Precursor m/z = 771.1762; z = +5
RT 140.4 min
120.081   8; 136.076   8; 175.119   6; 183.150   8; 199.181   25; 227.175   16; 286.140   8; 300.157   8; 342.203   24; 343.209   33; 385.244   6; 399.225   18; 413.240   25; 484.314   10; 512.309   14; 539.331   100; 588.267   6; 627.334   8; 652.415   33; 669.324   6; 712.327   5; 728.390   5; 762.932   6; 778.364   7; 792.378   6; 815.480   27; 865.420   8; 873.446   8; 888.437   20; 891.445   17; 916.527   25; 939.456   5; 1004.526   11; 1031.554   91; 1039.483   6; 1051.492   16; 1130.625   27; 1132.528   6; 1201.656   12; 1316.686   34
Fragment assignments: 888.437 -> y8; 1051.492 -> y9; 286.140 -> b5(2+); 865.420 -> b16(2+); 669.324 -> b18(3+); 712.327 -> b19(3+); 120.081 -> imm F; 136.076 -> imm Y
Possible identities:
  RYGHGVSEEDKGFGPIFEEQPINTIYPEESLEGK, probability 60%
Observed mass: 3850.845 Da
Another precursor seems to contribute: LLDAVDTYIPVPAR, 2+, precursor 771.93. Ions: 175.119 -> y1; 227.175 -> b2; 342.203 -> b3; 343.209 -> y3; 413.240 -> b4; 512.309 -> b5; 539.331 -> y5; 627.334 -> b6; 652.415 -> y6; 815.480 -> y7; 891.445 -> b8; 916.527 -> y8; 1004.526 -> b9; 1031.554 -> y9; 1130.625 -> y10; 1201.656 -> y11; 1316.686 -> y12

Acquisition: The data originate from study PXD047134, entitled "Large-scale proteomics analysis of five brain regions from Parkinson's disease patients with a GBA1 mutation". Taxonomy: Homo sapiens. The digestion used trypsin. Recorded with HCD fragmentation (instrument: Q Exactive HF).